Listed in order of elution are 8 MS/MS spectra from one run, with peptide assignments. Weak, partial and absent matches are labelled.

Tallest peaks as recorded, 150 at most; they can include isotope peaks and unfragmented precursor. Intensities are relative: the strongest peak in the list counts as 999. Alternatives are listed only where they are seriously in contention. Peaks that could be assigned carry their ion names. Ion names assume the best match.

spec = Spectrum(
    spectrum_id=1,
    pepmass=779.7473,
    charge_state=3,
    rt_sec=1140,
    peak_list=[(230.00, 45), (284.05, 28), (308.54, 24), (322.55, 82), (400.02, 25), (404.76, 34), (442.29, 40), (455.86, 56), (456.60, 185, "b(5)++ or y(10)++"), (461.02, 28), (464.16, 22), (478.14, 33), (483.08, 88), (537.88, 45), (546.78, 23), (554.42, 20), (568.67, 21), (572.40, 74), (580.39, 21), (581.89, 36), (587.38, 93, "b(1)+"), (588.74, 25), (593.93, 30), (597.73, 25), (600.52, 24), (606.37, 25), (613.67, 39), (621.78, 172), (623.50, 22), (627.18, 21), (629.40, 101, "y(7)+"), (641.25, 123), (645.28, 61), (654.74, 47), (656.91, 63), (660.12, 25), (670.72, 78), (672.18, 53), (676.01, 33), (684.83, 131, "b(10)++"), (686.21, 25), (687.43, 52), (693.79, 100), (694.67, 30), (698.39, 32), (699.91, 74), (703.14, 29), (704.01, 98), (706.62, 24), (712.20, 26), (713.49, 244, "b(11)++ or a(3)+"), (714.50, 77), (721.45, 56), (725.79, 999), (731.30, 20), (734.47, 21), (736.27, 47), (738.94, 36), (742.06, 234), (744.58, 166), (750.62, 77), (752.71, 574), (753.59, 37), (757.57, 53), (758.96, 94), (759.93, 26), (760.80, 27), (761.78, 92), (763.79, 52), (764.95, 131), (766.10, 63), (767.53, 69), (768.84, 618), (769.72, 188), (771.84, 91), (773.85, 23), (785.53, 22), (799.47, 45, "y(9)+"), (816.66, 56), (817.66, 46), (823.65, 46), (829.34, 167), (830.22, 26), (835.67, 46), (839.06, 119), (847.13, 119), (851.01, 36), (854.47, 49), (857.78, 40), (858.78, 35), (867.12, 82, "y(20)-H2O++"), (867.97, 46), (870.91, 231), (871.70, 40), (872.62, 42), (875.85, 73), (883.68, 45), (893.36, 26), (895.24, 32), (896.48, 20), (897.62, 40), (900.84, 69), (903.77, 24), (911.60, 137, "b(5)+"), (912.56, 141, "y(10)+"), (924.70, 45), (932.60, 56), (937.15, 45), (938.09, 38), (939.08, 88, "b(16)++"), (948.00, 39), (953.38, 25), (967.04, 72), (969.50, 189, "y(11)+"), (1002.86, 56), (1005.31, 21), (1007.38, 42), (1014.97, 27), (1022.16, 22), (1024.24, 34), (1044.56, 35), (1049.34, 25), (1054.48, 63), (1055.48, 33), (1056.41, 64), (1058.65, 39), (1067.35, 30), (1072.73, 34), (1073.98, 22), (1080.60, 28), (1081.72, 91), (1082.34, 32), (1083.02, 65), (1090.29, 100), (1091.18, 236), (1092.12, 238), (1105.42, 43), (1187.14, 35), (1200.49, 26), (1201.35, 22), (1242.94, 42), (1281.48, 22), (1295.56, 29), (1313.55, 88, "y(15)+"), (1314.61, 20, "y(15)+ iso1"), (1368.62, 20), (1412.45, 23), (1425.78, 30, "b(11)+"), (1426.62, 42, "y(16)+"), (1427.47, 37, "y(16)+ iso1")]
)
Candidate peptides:
  [TMT6plex]-K[TMT6plex]GPP[Oxidation]GP[Oxidation]P[Oxidation]GSSGP[Oxidation]P[Oxidation]GPAGATGR (45%)
  [TMT6plex]-K[TMT6plex]GP[Oxidation]P[Oxidation]GPP[Oxidation]GSSGP[Oxidation]P[Oxidation]GPAGATGR (15%)
  [TMT6plex]-K[TMT6plex]GP[Oxidation]PGP[Oxidation]P[Oxidation]GSSGP[Oxidation]P[Oxidation]GPAGATGR (5%)
Positional isomers that this scan does not fully resolve.

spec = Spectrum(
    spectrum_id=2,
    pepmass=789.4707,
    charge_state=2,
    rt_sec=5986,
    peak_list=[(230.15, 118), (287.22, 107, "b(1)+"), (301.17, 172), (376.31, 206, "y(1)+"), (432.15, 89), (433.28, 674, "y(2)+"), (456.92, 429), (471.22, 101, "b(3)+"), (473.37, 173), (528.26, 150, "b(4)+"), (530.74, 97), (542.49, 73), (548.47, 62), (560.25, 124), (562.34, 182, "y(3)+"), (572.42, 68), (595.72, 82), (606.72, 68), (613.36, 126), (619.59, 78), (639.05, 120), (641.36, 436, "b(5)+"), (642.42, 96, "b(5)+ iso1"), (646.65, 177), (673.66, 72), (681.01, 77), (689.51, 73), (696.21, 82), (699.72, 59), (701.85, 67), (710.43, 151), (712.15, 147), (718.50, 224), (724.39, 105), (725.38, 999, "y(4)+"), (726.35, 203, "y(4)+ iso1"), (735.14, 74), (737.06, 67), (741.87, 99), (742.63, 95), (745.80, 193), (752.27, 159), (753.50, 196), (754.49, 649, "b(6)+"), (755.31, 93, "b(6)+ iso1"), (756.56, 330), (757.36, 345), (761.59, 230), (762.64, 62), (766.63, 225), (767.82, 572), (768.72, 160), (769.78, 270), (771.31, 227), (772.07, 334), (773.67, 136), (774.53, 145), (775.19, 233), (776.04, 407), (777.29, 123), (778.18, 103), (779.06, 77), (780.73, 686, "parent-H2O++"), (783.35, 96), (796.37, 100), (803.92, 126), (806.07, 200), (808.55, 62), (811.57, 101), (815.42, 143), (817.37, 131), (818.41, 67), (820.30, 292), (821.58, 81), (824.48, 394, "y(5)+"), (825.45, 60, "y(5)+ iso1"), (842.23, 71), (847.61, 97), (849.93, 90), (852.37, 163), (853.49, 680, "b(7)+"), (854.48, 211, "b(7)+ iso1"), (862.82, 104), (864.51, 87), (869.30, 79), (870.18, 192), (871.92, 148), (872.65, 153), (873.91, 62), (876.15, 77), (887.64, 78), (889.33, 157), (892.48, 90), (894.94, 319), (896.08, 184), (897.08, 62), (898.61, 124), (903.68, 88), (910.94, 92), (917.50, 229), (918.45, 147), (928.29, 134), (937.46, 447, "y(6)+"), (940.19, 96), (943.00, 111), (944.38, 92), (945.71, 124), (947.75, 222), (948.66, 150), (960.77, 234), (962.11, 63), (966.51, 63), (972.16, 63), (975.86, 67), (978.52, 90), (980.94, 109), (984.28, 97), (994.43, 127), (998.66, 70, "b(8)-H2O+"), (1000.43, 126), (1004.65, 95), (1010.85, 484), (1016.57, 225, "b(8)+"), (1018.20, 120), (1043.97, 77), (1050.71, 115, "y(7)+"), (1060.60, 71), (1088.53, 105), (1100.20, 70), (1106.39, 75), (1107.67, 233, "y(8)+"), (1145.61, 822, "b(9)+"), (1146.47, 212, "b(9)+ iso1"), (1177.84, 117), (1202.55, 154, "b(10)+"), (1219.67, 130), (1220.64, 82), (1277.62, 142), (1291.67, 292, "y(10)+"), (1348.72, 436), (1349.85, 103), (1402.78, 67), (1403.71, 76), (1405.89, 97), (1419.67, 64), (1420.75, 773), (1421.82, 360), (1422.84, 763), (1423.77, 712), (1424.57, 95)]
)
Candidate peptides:
  [TMT6plex]-GPSGLLVYQ[Deamidated]GK[TMT6plex] (99%)

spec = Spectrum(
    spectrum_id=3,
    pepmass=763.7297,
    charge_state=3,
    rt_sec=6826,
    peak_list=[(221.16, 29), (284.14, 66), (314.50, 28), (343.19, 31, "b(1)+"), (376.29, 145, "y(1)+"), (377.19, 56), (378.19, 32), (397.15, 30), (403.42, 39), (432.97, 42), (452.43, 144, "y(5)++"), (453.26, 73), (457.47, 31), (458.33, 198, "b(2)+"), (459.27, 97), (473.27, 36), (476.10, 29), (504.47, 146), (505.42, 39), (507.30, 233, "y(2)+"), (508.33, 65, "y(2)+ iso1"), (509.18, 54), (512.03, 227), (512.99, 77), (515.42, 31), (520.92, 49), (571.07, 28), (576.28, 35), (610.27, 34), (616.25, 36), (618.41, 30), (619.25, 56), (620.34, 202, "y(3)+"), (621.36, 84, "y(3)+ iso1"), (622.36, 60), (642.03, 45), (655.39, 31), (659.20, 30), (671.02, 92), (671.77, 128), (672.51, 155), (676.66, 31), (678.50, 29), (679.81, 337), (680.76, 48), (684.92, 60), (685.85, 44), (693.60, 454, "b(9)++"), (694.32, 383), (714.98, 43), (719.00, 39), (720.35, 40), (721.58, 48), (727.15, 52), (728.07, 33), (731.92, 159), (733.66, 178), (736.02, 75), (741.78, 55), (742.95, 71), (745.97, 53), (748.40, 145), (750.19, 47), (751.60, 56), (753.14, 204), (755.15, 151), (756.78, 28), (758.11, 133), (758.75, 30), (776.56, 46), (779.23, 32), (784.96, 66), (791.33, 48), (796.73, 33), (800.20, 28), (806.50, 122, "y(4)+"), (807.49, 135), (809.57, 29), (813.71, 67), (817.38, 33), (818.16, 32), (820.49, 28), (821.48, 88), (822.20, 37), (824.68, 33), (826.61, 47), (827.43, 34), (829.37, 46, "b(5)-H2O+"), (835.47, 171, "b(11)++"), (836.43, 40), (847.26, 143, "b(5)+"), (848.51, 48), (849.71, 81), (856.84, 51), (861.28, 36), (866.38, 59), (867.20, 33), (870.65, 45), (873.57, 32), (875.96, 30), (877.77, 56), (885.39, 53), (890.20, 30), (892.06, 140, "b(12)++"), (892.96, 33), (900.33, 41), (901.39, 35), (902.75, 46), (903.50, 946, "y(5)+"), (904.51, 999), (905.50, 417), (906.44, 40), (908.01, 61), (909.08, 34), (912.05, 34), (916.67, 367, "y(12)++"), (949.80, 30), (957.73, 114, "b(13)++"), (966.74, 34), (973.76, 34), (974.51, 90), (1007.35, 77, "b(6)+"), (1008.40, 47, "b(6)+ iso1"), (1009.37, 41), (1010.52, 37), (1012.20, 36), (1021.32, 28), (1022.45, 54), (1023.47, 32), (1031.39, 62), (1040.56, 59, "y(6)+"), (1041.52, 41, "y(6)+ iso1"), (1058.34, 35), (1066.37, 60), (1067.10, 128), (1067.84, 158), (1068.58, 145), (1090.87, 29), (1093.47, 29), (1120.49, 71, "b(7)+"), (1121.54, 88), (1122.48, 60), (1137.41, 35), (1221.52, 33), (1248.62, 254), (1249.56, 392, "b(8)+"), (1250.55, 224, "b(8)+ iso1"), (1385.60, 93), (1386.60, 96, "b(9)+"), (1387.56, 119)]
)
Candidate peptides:
  [TMT6plex]-LDC[Carbamidomethyl]TQC[Carbamidomethyl]LQ[Deamidated]HPWLMK[TMT6plex] (70%)
  [TMT6plex]-LDC[Carbamidomethyl]TQC[Carbamidomethyl]LQHPWLMK[TMT6plex] via the M+1 peak (10%)
The extra dalton could be deamidation or an isotope peak.

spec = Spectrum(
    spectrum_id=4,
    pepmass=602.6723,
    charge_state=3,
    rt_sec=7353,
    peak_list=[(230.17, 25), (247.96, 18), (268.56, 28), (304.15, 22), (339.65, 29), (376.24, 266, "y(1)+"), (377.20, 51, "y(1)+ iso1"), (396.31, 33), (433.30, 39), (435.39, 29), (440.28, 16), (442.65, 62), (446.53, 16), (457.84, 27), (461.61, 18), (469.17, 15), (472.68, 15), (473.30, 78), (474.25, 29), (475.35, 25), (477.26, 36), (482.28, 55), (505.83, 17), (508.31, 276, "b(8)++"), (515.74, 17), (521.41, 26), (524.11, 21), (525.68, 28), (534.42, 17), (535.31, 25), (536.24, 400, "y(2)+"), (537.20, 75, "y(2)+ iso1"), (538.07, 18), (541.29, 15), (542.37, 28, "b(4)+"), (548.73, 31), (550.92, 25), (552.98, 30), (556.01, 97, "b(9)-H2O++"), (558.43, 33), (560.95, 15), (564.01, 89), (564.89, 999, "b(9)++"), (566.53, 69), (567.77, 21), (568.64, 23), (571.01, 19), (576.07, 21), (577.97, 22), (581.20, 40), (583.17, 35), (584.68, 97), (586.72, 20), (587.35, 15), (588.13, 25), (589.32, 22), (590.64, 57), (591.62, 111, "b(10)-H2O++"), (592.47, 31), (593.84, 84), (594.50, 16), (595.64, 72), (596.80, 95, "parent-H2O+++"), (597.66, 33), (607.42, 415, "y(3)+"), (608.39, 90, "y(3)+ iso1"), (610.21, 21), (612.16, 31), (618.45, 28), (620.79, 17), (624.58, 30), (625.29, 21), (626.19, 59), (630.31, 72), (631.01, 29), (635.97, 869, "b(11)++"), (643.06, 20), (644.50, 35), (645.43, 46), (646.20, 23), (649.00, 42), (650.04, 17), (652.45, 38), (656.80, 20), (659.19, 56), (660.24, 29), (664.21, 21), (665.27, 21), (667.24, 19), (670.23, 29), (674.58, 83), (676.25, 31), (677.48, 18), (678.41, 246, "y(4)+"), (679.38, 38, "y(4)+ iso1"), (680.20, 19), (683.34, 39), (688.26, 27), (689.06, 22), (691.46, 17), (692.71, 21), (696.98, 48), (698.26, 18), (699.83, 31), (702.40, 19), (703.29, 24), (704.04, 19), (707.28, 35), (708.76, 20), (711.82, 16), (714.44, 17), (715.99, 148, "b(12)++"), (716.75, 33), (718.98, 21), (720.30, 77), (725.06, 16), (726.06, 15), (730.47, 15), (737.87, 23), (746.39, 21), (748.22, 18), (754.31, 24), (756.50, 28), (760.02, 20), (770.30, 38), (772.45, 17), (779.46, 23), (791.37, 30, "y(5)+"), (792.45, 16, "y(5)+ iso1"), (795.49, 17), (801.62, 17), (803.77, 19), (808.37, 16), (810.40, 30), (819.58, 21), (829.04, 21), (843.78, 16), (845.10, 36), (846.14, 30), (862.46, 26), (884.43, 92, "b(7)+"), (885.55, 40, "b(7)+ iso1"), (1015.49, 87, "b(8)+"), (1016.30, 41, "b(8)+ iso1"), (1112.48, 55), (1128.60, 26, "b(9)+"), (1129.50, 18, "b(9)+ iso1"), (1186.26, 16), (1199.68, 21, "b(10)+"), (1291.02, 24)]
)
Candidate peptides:
  [TMT6plex]-IAGADINMLAAC[Carbamidomethyl]K[TMT6plex] (99%)

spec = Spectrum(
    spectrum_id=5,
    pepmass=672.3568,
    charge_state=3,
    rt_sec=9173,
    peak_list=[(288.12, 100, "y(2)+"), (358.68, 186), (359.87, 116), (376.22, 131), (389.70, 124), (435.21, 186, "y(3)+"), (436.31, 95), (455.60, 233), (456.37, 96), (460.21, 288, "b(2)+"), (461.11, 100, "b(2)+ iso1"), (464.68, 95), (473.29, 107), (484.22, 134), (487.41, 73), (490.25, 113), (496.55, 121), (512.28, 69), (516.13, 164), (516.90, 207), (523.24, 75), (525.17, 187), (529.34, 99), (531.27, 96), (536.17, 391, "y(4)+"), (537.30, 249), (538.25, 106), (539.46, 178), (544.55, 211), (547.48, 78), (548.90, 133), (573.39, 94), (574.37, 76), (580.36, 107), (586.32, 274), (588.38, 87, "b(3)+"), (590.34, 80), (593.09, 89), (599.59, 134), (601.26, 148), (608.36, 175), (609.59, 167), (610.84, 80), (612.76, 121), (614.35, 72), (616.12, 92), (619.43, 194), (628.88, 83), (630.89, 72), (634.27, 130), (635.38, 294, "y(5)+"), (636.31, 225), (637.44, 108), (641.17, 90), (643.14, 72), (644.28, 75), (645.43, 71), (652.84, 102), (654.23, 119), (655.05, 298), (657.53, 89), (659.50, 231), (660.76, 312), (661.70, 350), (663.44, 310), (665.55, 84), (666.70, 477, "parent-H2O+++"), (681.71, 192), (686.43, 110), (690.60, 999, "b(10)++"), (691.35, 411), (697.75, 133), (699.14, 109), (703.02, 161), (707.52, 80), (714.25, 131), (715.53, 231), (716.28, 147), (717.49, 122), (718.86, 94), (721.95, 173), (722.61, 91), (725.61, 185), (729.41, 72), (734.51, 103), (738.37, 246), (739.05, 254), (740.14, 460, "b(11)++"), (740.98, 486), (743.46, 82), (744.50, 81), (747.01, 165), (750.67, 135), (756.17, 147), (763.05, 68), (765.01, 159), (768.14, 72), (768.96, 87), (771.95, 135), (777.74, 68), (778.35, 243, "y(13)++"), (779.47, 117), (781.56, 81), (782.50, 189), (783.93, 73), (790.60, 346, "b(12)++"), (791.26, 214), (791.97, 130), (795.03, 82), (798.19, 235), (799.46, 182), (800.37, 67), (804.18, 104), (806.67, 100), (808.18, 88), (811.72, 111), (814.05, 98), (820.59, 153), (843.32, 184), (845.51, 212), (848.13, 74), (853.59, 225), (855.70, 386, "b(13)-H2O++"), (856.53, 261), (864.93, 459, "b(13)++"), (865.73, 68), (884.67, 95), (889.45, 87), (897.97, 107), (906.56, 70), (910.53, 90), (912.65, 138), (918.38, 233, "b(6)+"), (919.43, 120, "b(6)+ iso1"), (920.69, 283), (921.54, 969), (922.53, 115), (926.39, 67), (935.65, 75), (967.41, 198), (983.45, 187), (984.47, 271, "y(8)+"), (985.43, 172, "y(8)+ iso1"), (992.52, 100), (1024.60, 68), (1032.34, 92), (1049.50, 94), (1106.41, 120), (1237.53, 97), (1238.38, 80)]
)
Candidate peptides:
  [TMT6plex]-MVQQSDLGQ[Deamidated]YVTFLR (30%)
  [TMT6plex]-MVQQSDLGQYVTFLR via the M+1 peak (25%)
  [TMT6plex]-MVQQ[Deamidated]SDLGQYVTFLR (10%)
  [TMT6plex]-MVQ[Deamidated]QSDLGQYVTFLR (5%)

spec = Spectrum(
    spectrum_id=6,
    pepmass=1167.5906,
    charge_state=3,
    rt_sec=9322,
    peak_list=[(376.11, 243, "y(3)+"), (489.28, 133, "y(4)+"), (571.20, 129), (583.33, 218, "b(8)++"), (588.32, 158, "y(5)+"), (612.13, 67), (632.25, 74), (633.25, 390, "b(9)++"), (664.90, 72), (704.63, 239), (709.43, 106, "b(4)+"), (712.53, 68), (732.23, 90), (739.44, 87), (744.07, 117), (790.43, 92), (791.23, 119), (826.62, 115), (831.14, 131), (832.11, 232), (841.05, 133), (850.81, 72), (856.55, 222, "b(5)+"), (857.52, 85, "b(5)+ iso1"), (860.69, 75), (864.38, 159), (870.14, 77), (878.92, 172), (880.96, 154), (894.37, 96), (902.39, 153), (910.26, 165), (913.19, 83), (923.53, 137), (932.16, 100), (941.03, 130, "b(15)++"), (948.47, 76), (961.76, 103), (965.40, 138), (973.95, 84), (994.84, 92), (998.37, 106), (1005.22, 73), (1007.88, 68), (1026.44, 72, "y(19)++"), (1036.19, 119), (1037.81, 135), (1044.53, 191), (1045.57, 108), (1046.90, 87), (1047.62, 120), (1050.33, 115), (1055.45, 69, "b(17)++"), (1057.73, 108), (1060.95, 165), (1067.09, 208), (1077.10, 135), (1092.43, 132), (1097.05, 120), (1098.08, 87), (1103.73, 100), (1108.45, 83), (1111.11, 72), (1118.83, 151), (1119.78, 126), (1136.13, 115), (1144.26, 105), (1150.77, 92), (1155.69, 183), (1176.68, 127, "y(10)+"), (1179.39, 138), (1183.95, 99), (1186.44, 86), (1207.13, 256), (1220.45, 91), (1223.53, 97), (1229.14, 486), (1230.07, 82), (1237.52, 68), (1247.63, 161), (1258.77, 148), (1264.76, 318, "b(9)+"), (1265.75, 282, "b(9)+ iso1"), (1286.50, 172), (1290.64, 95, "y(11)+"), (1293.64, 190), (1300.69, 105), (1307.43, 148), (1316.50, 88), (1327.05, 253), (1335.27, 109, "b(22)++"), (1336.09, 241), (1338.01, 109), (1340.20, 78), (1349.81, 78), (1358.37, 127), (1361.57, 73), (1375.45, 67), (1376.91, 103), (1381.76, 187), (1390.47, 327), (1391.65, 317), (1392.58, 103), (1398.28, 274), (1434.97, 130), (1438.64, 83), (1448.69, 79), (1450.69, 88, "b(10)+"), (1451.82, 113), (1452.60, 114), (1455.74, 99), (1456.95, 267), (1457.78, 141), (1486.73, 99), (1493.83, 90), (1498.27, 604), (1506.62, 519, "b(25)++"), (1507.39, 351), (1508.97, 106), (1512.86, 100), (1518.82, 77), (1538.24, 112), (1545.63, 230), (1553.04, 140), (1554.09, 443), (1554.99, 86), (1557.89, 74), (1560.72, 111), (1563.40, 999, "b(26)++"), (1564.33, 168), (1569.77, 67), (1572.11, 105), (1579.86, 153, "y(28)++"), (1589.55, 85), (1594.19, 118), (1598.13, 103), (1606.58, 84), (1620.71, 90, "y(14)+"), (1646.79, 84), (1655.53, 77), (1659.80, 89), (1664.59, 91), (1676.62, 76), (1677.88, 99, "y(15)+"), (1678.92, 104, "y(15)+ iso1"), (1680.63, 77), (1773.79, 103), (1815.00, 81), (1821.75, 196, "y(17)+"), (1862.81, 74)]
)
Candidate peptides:
  [TMT6plex]-LNDHFPLVVWQTGSGTQTNMNVN[Deamidated]EVISNR (40%)
  [TMT6plex]-LNDHFPLVVWQTGSGTQTNMN[Deamidated]VNEVISNR (30%)
  [TMT6plex]-LNDHFPLVVWQTGSGTQTN[Deamidated]MNVNEVISNR (15%)
Positional isomers that this scan does not fully resolve.

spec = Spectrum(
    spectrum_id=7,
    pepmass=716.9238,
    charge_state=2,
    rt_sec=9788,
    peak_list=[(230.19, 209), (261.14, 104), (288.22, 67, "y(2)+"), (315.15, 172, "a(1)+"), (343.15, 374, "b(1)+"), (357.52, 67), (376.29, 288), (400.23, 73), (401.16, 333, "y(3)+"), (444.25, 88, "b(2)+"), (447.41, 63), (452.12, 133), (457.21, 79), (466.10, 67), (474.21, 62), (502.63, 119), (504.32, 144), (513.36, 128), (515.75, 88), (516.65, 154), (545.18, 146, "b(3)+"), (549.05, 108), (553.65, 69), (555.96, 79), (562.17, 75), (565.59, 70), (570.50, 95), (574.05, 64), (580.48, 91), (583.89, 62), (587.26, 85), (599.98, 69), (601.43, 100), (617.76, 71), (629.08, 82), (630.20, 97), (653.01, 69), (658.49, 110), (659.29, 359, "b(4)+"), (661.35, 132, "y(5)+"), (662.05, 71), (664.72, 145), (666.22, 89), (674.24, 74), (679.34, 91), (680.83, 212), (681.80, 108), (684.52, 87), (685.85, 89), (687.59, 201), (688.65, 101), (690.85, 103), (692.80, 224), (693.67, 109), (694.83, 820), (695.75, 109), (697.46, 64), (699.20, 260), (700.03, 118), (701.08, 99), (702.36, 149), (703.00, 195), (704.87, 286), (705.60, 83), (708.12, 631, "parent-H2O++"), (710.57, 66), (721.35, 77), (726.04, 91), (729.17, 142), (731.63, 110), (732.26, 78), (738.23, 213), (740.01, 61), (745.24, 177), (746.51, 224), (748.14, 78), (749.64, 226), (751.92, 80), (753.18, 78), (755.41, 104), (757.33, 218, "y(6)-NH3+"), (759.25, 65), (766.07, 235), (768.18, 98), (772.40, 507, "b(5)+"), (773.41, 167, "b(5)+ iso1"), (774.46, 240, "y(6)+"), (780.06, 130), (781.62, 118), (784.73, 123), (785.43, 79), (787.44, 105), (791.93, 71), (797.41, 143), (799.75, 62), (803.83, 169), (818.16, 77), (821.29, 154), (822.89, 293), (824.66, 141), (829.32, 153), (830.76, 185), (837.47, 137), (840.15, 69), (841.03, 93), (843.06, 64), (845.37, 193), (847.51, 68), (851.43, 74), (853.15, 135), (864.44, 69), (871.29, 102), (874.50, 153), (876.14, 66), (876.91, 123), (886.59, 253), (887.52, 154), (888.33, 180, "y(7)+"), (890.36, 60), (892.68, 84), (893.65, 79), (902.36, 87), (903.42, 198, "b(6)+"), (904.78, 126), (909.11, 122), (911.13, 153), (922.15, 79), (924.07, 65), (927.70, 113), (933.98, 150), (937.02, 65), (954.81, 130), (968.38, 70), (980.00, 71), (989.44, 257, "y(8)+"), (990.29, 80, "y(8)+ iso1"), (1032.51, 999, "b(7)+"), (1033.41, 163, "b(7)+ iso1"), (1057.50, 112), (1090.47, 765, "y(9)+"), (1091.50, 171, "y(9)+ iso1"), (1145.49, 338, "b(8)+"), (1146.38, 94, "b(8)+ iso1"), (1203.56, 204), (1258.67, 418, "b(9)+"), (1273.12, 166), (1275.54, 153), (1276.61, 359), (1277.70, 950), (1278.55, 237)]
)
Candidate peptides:
  [TMT6plex]-LTTNIMEILR (99%)

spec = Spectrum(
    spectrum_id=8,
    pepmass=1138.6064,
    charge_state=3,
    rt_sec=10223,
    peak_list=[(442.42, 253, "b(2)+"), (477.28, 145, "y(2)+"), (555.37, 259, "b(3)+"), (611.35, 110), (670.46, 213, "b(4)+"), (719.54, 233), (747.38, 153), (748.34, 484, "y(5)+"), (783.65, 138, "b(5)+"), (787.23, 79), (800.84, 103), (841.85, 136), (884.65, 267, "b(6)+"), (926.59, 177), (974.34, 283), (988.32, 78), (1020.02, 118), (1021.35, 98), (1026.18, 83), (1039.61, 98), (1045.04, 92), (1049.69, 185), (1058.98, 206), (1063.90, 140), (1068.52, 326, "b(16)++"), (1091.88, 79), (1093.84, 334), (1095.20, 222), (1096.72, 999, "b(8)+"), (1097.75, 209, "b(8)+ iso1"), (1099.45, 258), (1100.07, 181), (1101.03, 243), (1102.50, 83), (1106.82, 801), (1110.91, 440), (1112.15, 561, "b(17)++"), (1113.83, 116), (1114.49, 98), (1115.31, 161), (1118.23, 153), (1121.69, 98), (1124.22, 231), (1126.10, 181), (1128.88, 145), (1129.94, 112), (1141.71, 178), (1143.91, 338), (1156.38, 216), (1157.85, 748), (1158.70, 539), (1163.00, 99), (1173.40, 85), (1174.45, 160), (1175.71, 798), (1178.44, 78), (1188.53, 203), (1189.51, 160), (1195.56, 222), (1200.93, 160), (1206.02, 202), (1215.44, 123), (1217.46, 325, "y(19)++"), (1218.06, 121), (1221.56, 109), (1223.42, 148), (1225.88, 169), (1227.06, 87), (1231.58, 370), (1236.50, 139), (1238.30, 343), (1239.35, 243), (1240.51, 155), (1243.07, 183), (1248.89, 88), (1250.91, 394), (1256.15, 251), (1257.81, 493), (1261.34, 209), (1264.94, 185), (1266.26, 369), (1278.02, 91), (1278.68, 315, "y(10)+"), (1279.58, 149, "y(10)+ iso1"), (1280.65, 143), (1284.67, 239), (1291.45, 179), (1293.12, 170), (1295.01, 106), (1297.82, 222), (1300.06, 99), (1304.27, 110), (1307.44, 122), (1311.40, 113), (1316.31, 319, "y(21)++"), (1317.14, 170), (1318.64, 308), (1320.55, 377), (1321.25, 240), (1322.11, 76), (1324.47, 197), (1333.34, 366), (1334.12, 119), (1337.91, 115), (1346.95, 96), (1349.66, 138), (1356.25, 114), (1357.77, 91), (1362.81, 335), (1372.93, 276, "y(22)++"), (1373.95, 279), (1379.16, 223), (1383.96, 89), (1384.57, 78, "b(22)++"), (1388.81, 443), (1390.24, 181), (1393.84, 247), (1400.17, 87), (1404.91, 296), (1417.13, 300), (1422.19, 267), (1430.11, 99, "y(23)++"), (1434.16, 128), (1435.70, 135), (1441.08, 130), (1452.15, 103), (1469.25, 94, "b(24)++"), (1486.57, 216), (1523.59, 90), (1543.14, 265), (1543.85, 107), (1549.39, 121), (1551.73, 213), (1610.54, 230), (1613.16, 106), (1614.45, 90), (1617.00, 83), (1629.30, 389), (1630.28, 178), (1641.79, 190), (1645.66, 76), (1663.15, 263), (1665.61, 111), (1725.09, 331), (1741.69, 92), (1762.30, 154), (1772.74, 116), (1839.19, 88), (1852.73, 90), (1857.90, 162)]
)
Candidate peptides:
  [TMT6plex]-VILDLTPN[Deamidated]YRGENSWFSTQVDTVATK[TMT6plex] (70%)
  [TMT6plex]-VILDLTPNYRGEN[Deamidated]SWFSTQVDTVATK[TMT6plex] (20%)
Positional isomers that this scan does not fully resolve.

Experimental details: The sample originates from Homo sapiens. The proteins were cleaved with trypsin. Mass spectrometer Orbitrap Fusion, fragmentation CID. Fragment m/z values are accurate only to about 0.5.